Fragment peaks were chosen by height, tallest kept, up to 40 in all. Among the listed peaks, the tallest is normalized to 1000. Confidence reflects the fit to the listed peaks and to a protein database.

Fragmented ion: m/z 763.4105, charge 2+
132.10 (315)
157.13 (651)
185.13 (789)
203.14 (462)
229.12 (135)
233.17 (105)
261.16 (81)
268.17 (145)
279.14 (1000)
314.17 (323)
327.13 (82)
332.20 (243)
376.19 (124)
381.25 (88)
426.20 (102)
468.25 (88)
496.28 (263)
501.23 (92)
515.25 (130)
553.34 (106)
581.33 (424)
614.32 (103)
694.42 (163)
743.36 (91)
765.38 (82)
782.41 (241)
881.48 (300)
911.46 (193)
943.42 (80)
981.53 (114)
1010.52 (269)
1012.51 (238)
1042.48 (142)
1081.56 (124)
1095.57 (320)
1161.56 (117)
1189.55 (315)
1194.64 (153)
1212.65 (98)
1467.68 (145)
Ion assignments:
y(1) +L	132.10
y(2) +A	203.14
y(12)	1212.65
b(2) +AL	185.13
b(3) +E	314.17
b(5) +PG	468.25
b(6) +I	581.33
b(7) +L	694.42
b(10) +DTA	981.53
b(11) +N	1095.57
b(12) +V	1194.64
a(2)	157.13
a(6)	553.34
int(LD)	229.12
int(PGI)	268.17
int(PGIL)	381.25
int(PGILD)	496.28
Match: ALEPGILDTANVEAL 99%
PTMs: none; Formula: C67H112N16O24; Mass error: +1.9 ppm; Matched intensity: 51%; Bond coverage: 10 of 14; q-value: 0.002; From protein: Vasorin (VASN, Q6EMK4); Position in protein: 183-197; Stretches of unproven order: A1-L2, P4-G5, D8-A10

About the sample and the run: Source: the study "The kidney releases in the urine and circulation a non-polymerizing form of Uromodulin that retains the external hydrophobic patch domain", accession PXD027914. Derived from Homo sapiens. The sample: method: Orbitrap Fusion Lumos, chymotrypsin digest, EThcD. Protein cleavage by chymotrypsin. The data were collected using HCD fragmentation.